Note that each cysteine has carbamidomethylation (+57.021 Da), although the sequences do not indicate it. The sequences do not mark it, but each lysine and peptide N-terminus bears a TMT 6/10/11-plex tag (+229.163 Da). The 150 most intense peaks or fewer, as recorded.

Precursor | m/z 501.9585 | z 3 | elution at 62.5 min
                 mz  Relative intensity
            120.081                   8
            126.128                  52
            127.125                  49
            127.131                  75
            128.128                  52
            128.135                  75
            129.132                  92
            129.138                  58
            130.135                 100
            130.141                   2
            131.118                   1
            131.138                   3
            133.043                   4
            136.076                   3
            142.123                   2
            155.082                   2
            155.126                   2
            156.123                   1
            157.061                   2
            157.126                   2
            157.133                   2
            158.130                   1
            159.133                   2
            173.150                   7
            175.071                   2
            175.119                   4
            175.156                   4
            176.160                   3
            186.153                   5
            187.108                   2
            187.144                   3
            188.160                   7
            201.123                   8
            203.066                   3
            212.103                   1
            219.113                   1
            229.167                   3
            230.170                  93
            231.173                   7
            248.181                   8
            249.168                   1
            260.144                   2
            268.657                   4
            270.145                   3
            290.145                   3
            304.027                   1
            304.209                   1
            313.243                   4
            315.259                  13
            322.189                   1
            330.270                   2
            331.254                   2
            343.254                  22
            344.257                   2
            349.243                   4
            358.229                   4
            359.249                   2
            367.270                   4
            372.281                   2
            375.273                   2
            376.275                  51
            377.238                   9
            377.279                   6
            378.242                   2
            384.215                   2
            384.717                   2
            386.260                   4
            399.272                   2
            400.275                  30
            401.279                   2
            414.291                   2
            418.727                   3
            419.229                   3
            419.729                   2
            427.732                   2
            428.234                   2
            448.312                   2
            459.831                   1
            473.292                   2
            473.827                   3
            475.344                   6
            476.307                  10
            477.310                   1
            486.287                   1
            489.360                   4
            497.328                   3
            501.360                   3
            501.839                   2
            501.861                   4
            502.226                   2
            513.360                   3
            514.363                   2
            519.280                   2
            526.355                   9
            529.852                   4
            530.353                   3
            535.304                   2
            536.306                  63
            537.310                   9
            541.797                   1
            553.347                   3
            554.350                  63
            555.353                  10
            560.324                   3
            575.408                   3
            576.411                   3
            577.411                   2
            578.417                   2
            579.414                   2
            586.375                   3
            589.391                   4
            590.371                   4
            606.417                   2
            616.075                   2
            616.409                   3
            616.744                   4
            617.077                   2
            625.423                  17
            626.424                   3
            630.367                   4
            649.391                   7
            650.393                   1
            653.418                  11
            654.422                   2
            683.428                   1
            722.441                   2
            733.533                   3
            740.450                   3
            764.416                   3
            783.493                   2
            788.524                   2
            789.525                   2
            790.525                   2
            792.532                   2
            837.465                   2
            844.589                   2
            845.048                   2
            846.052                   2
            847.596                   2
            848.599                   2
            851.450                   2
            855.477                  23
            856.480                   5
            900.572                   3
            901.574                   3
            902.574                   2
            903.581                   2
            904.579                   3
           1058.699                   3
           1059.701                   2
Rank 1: LGPGVSDICK
Chance of being right: 99%
Runners-up: -
Modified residues: only the fixed ones | Monoisotopic mass: 1502.8532 Da | Intensity explained: 78% | Backbone bonds with an ion: 9 of 9 | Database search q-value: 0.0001
Interpreted peaks: 130.14 [reporter ion], 230.17 [tag ion], 129.13 [reporter ion], 128.14 [reporter ion], 127.13 [reporter ion], 536.31 [y2], 554.35 [b4], 129.14 [reporter ion], 128.13 [reporter ion], 126.13 [reporter ion], 376.28 [y1], 127.13 [reporter ion], 400.28 [b2], 855.48 [b7], 343.25 [b1], 625.42 [a5], 315.26 [a1], 653.42 [b5], 555.35 [b4 isotope], 526.36 [a4], 537.31 [y2 isotope], 649.39 [y3], 231.17 [tag ion isotope], 377.28 [y1 isotope], 856.48 [b7 isotope], 133.04 [Imm-C(cam)], 268.66 [y2²⁺], 203.07 [int SD], 131.14 [reporter ion], 497.33 [b3], 740.45 [b6], 626.42 [a5 isotope], 764.42 [y4], 654.42 [b5 isotope], 130.14 [reporter ion], 401.28 [b2 isotope], 155.08 [int GP], 851.45 [y5], 372.28 [a2], 344.26 [b1 isotope], 175.07 [int SD-CO], 722.44 [b6-H2O], 519.28 [y2-NH3], 187.11 [int VS], 260.14 [y2-NH3²⁺], 359.25 [y1-NH3], 837.47 [b7-H2O], 212.10 [int GPG], 650.39 [y3 isotope]

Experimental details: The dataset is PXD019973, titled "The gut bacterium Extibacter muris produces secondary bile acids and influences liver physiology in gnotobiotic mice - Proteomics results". Sampled organism(s): Mus musculus. Conditions of this sample: material: liver. Digestion protease: trypsin. Instrument used: Q Exactive HF.